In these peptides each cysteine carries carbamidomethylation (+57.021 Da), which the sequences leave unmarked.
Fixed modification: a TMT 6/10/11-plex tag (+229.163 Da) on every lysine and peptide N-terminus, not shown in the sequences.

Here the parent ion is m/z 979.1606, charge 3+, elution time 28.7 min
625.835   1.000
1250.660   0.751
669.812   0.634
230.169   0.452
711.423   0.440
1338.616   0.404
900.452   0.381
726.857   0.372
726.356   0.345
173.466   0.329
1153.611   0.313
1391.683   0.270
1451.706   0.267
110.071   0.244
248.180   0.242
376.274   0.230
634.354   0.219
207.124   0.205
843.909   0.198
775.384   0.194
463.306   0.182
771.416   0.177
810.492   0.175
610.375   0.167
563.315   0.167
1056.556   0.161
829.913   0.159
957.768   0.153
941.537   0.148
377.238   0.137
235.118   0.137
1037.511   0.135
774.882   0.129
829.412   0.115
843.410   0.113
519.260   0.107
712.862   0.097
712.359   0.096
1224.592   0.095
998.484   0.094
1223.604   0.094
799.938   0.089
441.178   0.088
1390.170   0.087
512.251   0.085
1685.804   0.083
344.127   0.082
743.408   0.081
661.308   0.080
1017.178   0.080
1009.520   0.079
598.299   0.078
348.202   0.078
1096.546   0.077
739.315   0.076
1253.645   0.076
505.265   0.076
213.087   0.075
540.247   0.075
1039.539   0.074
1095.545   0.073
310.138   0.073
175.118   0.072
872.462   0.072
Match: FWAHEHWDLPHPPDMVTFSK
Reliability: very high, 99%
Alternatives: none in contention
PTMs: only the fixed ones
Chemical formula: C134[13C]8H197N31[15N]2O33S
Matched intensity: 79%
Backbone bonds with an ion: 19 of 19
Organism: Chaetomium thermophilum
Precursor neutral mass: 2934.460 Da
Order not fixed by the main ion series: none
Ion assignments:
* 625.835 = y9^2
* 1250.660 = y9
* 669.812 = b8^2
* 230.169 = whole tag
* 711.423 = y4
* 1338.616 = b8
* 900.452 = b5
* 726.857 = b9^2 M+1
* 726.356 = b9^2
* 1153.611 = y8
* 1451.706 = b9
* 110.071 = imm(H)
* 376.274 = y1
* 634.354 = b3
* 207.124 = internal PH-28
* 843.909 = b11^2 M+1
* 775.384 = b10^2 M+1
* 463.306 = y2
* 771.416 = b4
* 810.492 = y5
* 610.375 = y3
* 563.315 = b2
* 1056.556 = y7
* 941.537 = y6
* 377.238 = b1
* 235.118 = internal PH
* 1037.511 = b6
* 774.882 = b10^2
* 843.410 = b11^2
* 519.260 = b6^2
* 1223.604 = b7
* 441.178 = internal PPDM
* 512.251 = internal WDLP
* 1685.804 = b11
* 344.127 = internal PDM
* 1009.520 = y15-18^2
* 348.202 = internal LPH
* 213.087 = internal PD
* 540.247 = internal PPDMV
* 1039.539 = y7-17
* 310.138 = internal PPD
* 872.462 = a5

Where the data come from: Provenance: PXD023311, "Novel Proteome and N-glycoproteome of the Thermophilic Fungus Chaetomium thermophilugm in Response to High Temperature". The sample analysed here came from Thermochaetoides thermophila. The sample: strain: CGMCC 3.17990; material: mycelium; medium: CCM medium; time: 3 days growth; temperature: 30, 50 and 55 °C mixed in one TMT set; fraction: 12. The sample was digested using trypsin. Fragment spectra were generated by HCD and measured on Q Exactive Plus.